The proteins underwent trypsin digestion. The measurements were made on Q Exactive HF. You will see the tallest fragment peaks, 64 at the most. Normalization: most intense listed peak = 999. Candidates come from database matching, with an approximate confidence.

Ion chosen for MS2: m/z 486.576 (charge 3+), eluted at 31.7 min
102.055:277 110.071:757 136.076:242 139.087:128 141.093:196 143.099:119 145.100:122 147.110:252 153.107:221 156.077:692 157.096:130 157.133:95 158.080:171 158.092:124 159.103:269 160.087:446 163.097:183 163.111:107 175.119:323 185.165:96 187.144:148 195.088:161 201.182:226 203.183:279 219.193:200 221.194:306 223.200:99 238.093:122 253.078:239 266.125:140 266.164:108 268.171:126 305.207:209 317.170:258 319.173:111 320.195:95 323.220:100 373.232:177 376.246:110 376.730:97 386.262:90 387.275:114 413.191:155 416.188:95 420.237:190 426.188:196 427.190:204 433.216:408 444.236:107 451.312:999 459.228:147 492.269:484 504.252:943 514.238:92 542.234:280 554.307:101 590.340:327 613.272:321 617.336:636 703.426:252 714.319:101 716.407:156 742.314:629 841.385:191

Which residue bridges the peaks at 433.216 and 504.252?
The observed gap, 71.036, agrees with the residue mass of alanine (A), 71.037.

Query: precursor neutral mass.
It comes to 1456.706 Da, via (m/z − 1.00728) × 3.

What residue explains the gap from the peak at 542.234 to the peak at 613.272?
Here the gap is 71.038, a match for alanine (A) with its residue mass of 71.037.

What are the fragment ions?
y1 175.119
y3 319.173
y3 2+ 160.087
y4 433.216
y5 504.252
y6 617.336
y7 716.407
b2 195.088
b3 266.125
b4 413.191
b5 542.234
b6 613.272
b7 742.314
b8 841.385
y1-NH3 158.092
y4-NH3 416.188
a5 514.238
a7 714.319
E immonium 102.055
H immonium 110.071

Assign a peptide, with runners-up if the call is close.
HGAFEAEVLANSGR, probability 99%

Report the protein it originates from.
Putative spectrin beta chain, non-erythrocytic 2 isoform X1 (C7M84_022168, A0A423U7J3), residues 2668 to 2681; it is shared, with other genes numbering 1.